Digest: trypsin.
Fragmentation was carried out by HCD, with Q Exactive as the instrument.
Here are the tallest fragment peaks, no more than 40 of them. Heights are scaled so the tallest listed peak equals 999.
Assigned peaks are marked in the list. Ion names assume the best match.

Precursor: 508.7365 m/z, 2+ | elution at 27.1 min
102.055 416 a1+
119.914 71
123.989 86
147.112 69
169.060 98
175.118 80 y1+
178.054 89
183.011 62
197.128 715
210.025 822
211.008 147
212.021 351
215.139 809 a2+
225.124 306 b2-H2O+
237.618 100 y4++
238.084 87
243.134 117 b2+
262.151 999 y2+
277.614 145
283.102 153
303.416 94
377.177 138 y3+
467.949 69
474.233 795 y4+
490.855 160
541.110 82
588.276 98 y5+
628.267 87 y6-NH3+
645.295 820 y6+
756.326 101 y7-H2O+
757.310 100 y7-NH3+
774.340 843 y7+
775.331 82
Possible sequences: {"ELEGNPDSR": 0.99}
Chemical formula: C40H65N13O18
Calculated mass: 1015.4571 Da
Intensity explained: 63%
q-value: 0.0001
Residues whose order the peaks leave open: E1-L2